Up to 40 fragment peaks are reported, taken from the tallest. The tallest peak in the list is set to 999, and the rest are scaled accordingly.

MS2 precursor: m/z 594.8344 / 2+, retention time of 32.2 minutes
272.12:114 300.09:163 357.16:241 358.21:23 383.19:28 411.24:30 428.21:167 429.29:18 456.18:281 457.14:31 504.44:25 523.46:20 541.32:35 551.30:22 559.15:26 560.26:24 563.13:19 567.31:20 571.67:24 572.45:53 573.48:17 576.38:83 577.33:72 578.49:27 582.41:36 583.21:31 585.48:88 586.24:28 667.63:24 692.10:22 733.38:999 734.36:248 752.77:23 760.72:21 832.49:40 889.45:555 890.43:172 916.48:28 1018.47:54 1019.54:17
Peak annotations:
mz,ion
733.38,y7
832.49,y8 +V
889.45,y9 +G
1018.47,y10 +E
300.09,b2 +(+57.02)-LE
357.16,b3 +G
456.18,b4 +V
272.12,a2
428.21,a4
358.21,b3+i
457.14,b4+i
734.36,y7+i
890.43,y9+i
1019.54,y10+i
Candidate peptides:
* (+57.02)-LEGVPLTFAGK [80%]

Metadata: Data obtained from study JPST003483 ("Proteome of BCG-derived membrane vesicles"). The sample material stems from Mycobacterium tuberculosis variant bovis BCG. The proteomes of membrane vesicles (extracellular vesicles) from Mycobacterium bovis BCG were compared between two culture conditions: static culture in Sauton's medium, used for vaccine production, and planktonic culture in Mueller-Hinton II broth. Two samples came from each condition. Experimental condition: strain: BCG; material: membrane vesicles; extract: SDS-PAGE in-gel tryptic digest. The proteins had been digested by trypsin. The instrument was LTQ Orbitrap Velos Pro. Fragment masses are of low resolution, good to about 0.5 m/z.